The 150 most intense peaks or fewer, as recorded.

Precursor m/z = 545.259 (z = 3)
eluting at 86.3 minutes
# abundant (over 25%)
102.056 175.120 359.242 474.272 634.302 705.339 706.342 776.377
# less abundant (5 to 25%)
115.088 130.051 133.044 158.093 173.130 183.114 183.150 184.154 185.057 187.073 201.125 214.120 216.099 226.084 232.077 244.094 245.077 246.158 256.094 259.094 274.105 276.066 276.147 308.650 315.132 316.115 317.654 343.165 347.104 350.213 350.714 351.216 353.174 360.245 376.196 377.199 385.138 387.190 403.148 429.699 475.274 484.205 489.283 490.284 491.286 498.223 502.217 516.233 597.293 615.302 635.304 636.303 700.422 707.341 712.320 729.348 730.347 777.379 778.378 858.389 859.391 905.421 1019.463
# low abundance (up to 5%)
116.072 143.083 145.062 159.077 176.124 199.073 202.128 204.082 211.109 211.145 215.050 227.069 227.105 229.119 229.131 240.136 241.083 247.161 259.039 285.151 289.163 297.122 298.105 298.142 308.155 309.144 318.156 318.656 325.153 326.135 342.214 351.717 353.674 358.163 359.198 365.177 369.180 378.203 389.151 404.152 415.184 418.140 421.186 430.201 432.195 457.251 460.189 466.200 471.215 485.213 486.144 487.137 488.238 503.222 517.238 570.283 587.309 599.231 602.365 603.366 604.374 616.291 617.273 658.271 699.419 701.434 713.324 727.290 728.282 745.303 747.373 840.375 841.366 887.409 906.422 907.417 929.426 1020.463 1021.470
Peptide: ISGQ(+0.98)EVNEAAC(+57.02)DIAR - near certain, 99%
Elemental formula: C65H108N20O27S | Calculated monoisotopic mass: 1632.7413 Da | Protein match: Betaine--homocysteine S-methyltransferase 1 (BHMT, Q93088) | Taxon: Homo sapiens
Interpreted peaks: 102.056 = imm. E; 115.088 = internal AA-CO; 133.044 = imm. C(cam); 143.083 = internal AA; 145.062 = internal SG; 158.093 = y1-NH3; 159.077 = internal GQ(+0.98)-CO; 173.130 = a2; 175.120 = y1; 176.124 = y1 isotope; 183.114 = b2-H2O; 187.073 = internal GQ(+0.98); 201.125 = b2; 202.128 = b2 isotope; 204.082 = internal AC(+57.02)-CO; 211.109 = internal EV-H2O; 214.120 = internal VN; 216.099 = internal NE-CO; 226.084 = internal NE-H2O; 229.119 = internal EV; 229.131 = y2-NH3; 232.077 = internal AC(+57.02); 240.136 = b3-H2O; 241.083 = internal Q(+0.98)E-H2O; 244.094 = internal NE; 246.158 = y2; 247.161 = y2 isotope; 256.094 = internal SGQ(+0.98)-H2O; 259.094 = internal Q(+0.98)E; 274.105 = internal SGQ(+0.98); 276.066 = internal C(+57.02)D; 297.122 = internal NEA-H2O; 298.105 = internal GQ(+0.98)E-H2O; 308.650 = y5-H2O++; 309.144 = y5-NH3++; 315.132 = internal NEA; 316.115 = internal GQ(+0.98)E; 317.654 = y5++; 318.156 = y5++ isotope; 318.656 = y5++ 2nd isotope; 325.153 = internal EVN-H2O; 342.214 = y3-NH3; 343.165 = internal EVN; 347.104 = internal AC(+57.02)D; 353.174 = y6++; 353.674 = y6++ isotope; 358.163 = internal Q(+0.98)EV; 359.198 = a4; 359.242 = y3; 360.245 = y3 isotope; 369.180 = b4-H2O; 387.190 = b4; 389.151 = internal C(+57.02)DI; 403.148 = internal SGQ(+0.98)E; 404.152 = internal SGQ(+0.98)E isotope; 415.184 = internal GQ(+0.98)EV; 418.140 = internal AAC(+57.02)D; 460.189 = internal AC(+57.02)DI; 474.272 = y4; 475.274 = y4 isotope; 488.238 = a5; 498.223 = b5-H2O; 516.233 = b5; 517.238 = b5 isotope; 587.309 = a6; 597.293 = b6-H2O; 615.302 = b6; 616.291 = y5-H2O; 617.273 = y5-NH3; 634.302 = y5; 635.304 = y5 isotope; 636.303 = y5 2nd isotope; 705.339 = y6; 706.342 = y6 isotope; 707.341 = y6 2nd isotope; 712.320 = b7-NH3; 713.324 = b7-NH3 isotope; 729.348 = b7; 730.347 = b7 isotope; 776.377 = y7; 777.379 = y7 isotope; 778.378 = y7 2nd isotope; 840.375 = b8-H2O; 841.366 = b8-NH3; 858.389 = b8; 859.391 = b8 isotope; 887.409 = y8-H2O; 905.421 = y8; 906.422 = y8 isotope; 929.426 = b9; 1019.463 = y9; 1020.463 = y9 isotope; 1021.470 = y9 2nd isotope

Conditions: The sample derives from Homo sapiens. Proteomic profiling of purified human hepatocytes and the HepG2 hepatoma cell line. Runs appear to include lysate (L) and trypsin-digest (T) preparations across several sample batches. Digestion was done with trypsin. The method of fragmentation was HCD.